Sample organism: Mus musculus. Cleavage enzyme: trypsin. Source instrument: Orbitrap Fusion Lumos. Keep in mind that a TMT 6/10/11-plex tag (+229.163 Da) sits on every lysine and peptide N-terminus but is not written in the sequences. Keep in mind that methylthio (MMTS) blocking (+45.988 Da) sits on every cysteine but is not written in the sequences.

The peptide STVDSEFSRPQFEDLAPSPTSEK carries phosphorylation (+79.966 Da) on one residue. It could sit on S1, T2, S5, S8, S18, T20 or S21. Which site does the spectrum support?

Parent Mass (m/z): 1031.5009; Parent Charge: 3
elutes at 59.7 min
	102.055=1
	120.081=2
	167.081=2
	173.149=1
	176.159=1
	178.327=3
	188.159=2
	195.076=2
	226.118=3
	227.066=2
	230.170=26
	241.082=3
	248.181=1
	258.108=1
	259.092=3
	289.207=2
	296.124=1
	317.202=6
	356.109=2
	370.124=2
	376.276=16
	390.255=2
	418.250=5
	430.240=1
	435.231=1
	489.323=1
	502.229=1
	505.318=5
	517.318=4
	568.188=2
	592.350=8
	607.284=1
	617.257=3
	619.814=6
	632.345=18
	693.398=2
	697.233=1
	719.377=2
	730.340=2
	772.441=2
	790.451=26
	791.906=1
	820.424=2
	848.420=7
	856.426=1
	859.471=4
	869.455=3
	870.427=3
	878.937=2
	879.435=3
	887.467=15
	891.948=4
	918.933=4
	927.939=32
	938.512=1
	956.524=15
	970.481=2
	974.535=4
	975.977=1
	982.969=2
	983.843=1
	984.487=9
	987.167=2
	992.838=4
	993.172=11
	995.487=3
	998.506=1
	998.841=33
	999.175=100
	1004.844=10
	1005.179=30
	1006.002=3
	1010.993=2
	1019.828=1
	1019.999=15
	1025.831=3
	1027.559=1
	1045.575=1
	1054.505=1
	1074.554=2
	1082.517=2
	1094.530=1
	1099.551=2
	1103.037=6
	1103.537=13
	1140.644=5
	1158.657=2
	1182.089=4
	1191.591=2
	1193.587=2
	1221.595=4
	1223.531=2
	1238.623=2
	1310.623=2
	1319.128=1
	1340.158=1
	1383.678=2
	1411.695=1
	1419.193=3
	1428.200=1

The signal assigned to y4 at 693.398 and y5 at 790.451 is compatible with S18 and not with T20. S18, not S21, is consistent with y3 at 592.350, y4 at 693.398 and y5 at 790.451. Ion evidence (b14^2+ at 927.939, b15^2+ at 984.487 and b16^2+ at 1019.999) fits S18, not S8. S18 carries the modification: STVDSEFSRPQFEDLAPS[+79.9663]PTSEK.

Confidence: 99%
Interpreted peaks:
  999.175 precursor-98^3+ isotope
  998.841 precursor-98^3+
  927.939 b14^2+
  230.170 intact tag
  790.451 y5
  632.345 b4
  376.276 y1
  956.524 y7-98
  1019.999 b16^2+
  1103.537 b18-98^2+ isotope
  984.487 b15^2+
  592.350 y3
  848.420 b6
  1103.037 b18-98^2+
  317.202 b1
  619.814 b9^2+
  1140.644 y9-98
  418.250 b2
  505.318 y2
  859.471 y6-98
  1221.595 b9-17
  517.318 b3
  918.933 b14-18^2+
  1182.089 y19-98^2+
  1025.831 precursor-17^3+
  995.487 b7
  870.427 b13^2+
  617.257 internal PQFED
  226.118 internal PQ
  772.441 y5-18
  693.398 y4
  289.207 a1
  1238.623 b9
  820.424 a6
  719.377 b5
  1082.517 b8
  1010.993 b16-18^2+
  730.340 internal PQFEDL
  120.081 Imm-F
  390.255 a2
  489.323 a3
  1054.505 y7
  430.240 y6-98^2+
  502.229 internal PQFE
  102.055 Imm-E
  1027.559 y8-98